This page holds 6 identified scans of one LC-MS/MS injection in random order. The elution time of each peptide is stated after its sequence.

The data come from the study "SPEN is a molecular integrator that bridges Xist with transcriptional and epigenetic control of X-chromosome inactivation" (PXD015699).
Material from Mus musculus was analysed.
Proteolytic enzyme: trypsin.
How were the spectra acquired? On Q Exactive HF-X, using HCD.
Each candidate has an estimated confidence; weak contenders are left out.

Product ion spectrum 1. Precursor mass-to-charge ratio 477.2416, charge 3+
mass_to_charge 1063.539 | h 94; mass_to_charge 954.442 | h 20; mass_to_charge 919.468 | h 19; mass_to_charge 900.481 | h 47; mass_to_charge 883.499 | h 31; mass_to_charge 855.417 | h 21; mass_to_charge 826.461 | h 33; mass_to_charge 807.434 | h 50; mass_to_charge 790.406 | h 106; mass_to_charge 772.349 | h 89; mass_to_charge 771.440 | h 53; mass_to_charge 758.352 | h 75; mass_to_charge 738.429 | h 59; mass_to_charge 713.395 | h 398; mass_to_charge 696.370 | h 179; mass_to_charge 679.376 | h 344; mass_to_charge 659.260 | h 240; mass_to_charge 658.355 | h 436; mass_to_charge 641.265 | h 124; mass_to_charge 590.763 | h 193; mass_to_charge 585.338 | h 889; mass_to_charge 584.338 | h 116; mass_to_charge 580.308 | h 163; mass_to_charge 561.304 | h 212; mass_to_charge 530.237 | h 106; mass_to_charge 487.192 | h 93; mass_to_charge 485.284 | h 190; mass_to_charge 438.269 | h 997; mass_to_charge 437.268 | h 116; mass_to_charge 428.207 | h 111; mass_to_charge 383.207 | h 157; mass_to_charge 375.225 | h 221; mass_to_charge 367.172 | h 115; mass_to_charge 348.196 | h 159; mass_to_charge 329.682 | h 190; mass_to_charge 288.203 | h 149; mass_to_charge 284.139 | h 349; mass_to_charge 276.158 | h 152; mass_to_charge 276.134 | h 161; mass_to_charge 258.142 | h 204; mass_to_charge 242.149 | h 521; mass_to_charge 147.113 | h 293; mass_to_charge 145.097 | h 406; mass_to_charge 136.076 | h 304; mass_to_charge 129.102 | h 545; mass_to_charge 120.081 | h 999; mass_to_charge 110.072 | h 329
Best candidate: TAGHYELPWVEK (very strong)
Peak labels:
- 129.102: y(1)-H2O
- 658.355: y(5)
- 145.097: a(2)
- 110.072: Imm-H
- 136.076: Imm-Y
- 147.113: y(1)
- 375.225: y(3)
- 561.304: y(4)
- 258.142: y(2)-H2O
- 329.682: y(5)^2
- 383.207: int(PWV)
- 276.158: y(2)
- 641.265: b(6)-H2O
- 367.172: b(4)
- 530.237: b(5)
- 1063.539: y(8)
- 487.192: int(GHYE)
- 771.440: y(6)
- 900.481: y(7)
Elution time: 51.0 minutes

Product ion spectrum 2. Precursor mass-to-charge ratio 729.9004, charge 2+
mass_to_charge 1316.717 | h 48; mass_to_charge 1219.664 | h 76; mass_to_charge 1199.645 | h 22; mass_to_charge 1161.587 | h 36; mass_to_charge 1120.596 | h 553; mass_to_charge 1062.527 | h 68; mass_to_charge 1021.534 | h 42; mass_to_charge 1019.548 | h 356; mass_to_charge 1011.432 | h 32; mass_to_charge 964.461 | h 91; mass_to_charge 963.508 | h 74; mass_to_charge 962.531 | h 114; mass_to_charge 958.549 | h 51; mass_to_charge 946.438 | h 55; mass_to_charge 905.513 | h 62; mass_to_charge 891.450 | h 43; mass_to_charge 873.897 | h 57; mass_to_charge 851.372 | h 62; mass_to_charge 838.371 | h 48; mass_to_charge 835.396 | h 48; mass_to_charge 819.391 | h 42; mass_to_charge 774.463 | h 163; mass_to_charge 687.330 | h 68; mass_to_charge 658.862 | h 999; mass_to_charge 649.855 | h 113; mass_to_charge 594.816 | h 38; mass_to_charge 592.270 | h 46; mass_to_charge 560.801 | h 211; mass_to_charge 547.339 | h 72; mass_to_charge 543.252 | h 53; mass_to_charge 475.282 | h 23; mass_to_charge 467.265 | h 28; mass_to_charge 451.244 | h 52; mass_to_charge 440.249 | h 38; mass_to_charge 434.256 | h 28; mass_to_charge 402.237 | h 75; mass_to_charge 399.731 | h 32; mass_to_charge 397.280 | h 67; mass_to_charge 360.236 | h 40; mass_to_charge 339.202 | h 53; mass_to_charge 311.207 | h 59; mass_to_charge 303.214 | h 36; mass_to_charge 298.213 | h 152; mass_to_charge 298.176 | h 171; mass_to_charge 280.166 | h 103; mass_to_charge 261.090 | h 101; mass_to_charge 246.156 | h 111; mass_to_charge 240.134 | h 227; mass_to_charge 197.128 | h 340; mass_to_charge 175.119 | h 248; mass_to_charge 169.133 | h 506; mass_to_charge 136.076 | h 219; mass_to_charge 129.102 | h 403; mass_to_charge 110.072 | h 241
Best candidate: AAPVTGGMGAVLMRK (very strong)
Peak labels:
- 658.862: y(13)^2
- 1120.596: y(11)
- 169.133: int(PV-CO)
- 129.102: y(1)-H2O
- 1019.548: y(10)
- 197.128: int(PV)
- 240.134: b(3)
- 560.801: y(11)^2
- 298.176: int(PVT)
- 774.463: y(7)
- 962.531: y(9)
- 649.855: y(13)-H2O^2
- 280.166: int(PVT-H2O)
- 1219.664: y(12)
- 547.339: y(4)
- 905.513: y(8)
- 311.207: a(4)
- 339.202: b(4)
- 1316.717: y(13)
- 440.249: b(5)
- 303.214: y(2)
- 434.256: y(3)
Elution time: 44.6 minutes

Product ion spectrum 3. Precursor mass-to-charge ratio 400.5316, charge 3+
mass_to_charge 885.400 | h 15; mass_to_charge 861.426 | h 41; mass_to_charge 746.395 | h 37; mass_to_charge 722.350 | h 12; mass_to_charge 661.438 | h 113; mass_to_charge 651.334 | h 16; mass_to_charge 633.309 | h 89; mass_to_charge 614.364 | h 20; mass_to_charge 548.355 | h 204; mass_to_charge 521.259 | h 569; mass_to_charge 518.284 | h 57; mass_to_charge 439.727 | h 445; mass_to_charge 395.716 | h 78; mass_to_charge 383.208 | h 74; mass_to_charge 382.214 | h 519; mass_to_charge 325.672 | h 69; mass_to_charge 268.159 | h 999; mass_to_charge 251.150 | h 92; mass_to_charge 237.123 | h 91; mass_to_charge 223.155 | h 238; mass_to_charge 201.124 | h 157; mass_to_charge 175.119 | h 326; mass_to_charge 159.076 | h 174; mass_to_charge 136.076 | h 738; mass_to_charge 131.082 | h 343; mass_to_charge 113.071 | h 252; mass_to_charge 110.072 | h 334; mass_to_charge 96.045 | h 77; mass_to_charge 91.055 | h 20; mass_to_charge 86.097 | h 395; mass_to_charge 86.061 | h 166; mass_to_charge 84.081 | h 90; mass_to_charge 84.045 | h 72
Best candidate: GTYDLDFRGR (very strong)
Peak labels:
- 268.159: y(4)^2
- 136.076: Imm-Y
- 521.259: y(8)^2
- 382.214: y(6)^2
- 439.727: y(7)^2
- 86.097: Imm-L/I
- 131.082: a(2)
- 175.119: y(1)
- 159.076: b(2)
- 633.309: y(5)-NH3
- 325.672: y(5)^2
- 518.284: y(4)-NH3
- 861.426: y(7)-NH3
- 746.395: y(6)-NH3
Elution time: 40.6 minutes

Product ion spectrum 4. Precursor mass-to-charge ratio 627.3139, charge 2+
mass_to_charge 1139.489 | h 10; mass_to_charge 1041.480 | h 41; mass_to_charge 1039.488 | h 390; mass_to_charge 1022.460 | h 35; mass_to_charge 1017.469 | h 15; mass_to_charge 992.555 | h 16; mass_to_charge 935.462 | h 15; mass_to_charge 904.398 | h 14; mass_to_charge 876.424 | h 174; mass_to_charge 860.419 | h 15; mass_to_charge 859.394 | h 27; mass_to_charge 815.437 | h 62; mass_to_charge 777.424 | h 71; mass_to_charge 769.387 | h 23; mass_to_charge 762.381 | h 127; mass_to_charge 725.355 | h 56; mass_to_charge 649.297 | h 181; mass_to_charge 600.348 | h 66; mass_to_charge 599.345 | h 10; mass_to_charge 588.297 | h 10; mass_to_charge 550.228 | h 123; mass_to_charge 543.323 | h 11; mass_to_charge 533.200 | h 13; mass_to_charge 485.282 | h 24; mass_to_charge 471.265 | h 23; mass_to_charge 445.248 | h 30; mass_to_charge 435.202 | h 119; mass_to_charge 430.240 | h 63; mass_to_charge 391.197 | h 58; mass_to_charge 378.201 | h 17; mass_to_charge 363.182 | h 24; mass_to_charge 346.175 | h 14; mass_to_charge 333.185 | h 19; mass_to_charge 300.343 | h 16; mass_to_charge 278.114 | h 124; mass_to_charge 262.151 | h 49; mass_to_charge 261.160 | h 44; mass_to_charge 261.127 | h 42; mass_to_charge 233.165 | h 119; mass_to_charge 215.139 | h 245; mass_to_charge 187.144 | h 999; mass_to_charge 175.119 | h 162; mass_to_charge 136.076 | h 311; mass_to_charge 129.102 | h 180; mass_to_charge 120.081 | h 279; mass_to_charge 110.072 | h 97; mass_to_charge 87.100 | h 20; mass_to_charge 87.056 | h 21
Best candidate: TIYNLVDMER (very strong)
Peak labels:
- 187.144: a(2)
- 1039.488: y(8)
- 136.076: Imm-Y
- 215.139: b(2)
- 649.297: y(5)
- 876.424: y(7)
- 175.119: y(1)
- 762.381: y(6)
- 278.114: int(YN)
- 550.228: y(4)
- 435.202: y(3)
- 391.197: int(IYN)
- 1022.460: y(8)-NH3
- 859.394: y(7)-NH3
- 87.056: Imm-N
- 378.201: b(3)
- 533.200: y(4)-NH3
- 588.297: b(5)-NH3
Looks chimeric with: IM(ox)PLPSGGPSISQGLPASR (3+), giving b(2) 261.127, y(2) 262.151, y(4) 430.240, b(4) 471.265, y(5) 543.323, y(6) 600.348, b(8) 769.387, y(8) 815.437
Elution time: 61.6 minutes

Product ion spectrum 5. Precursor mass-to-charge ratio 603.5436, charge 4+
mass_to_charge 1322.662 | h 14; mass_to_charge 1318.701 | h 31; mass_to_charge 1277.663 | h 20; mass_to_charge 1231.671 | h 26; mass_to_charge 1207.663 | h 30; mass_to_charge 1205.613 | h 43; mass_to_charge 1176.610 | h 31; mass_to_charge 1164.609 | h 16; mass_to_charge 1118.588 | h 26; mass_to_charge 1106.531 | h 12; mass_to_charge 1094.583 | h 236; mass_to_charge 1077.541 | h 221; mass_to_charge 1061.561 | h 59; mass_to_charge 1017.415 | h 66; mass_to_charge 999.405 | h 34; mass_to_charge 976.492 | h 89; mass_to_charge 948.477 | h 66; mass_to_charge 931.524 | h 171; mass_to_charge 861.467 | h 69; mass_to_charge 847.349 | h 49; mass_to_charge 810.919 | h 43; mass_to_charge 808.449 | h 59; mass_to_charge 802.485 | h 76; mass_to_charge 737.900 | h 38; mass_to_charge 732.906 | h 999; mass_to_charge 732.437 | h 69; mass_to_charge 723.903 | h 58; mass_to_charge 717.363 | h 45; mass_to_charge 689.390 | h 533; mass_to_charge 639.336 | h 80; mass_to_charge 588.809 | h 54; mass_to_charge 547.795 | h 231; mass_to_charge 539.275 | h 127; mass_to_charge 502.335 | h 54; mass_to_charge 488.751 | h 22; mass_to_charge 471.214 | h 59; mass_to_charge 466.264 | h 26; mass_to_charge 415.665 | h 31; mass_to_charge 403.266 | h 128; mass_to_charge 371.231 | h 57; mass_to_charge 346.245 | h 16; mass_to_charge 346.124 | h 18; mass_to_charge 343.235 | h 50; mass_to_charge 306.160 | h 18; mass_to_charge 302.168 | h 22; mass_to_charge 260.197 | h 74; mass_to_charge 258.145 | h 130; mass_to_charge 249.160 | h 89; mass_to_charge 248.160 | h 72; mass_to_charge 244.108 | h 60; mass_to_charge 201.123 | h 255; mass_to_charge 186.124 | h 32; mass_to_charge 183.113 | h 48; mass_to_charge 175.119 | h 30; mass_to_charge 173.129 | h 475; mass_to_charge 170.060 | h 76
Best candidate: WFHFNDSTVTVTDEETVGKAK (very strong)
Peak labels:
- 201.123: y(2)-NH3
- 1077.541: y(10)
- 258.145: int(TVG)
- 403.266: y(4)
- 539.275: y(10)^2
- 976.492: y(9)
- 639.336: y(12)^2
- 861.467: y(8)
- 1017.415: b(8)-H2O
- 471.214: b(3)
- 502.335: y(5)
- 588.809: y(11)^2
- 847.349: b(6)
- 1176.610: y(11)
- 415.665: b(6)-NH3^2
- 488.751: y(9)^2
- 1277.663: y(12)
- 306.160: a(2)
- 346.124: int(TDE)
- 346.245: y(3)
Elution time: 55.4 minutes

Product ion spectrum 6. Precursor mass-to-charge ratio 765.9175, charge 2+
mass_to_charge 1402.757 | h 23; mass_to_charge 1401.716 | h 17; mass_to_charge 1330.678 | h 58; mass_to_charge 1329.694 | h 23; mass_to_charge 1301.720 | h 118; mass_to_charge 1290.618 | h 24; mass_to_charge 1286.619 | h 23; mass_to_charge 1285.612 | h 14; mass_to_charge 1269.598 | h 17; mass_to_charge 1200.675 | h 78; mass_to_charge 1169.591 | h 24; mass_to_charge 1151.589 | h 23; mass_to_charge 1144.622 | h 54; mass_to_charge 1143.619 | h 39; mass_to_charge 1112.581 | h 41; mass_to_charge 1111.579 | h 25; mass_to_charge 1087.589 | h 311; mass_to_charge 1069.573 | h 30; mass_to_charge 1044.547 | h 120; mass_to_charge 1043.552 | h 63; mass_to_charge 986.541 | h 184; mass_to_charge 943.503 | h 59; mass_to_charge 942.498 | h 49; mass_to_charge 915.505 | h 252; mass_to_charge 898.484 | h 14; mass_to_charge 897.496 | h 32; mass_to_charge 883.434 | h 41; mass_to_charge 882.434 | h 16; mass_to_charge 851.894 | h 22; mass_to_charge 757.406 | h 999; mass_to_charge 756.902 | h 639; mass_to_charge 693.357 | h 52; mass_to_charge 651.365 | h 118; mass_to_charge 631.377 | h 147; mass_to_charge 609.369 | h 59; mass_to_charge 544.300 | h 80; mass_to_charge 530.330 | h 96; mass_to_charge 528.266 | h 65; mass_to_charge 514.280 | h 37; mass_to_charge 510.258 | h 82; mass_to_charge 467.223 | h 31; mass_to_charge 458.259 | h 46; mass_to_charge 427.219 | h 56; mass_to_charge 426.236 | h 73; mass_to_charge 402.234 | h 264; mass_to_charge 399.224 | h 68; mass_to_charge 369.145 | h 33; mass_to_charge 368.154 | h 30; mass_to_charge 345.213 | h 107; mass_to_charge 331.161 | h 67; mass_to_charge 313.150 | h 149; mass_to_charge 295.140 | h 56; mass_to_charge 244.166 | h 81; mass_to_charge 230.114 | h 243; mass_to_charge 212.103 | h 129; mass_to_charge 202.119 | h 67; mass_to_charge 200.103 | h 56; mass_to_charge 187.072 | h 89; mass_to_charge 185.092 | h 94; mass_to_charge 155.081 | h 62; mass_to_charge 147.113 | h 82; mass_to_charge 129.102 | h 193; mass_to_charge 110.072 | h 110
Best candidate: QTTITAHFTKGPTK (very strong)
Peak labels:
- 757.406: parent-NH3^2
- 1087.589: y(10)
- 402.234: y(4)
- 915.505: y(8)
- 230.114: b(2)
- 129.102: y(1)-H2O
- 986.541: y(9)
- 313.150: b(3)-H2O
- 631.377: y(6)
- 212.103: b(2)-H2O
- 1301.720: y(12)
- 651.365: y(12)^2
- 110.072: Imm-H
- 345.213: y(3)
- 530.330: y(5)
- 147.113: y(1)
- 544.300: y(10)^2
- 1200.675: y(11)
- 426.236: b(4)-H2O
- 202.119: a(2)
- 331.161: b(3)
- 528.266: b(5)-NH3
- 155.081: int(GP)
- 427.219: b(4)-NH3
- 458.259: y(8)^2
- 883.434: b(8)-NH3
- 1112.581: b(10)-NH3
- 514.280: int(HFTK)
- 897.496: y(8)-H2O
- 1069.573: y(10)-H2O
- 1169.591: b(11)-NH3
- 1402.757: y(13)
- 898.484: y(8)-NH3
Elution time: 26.4 minutes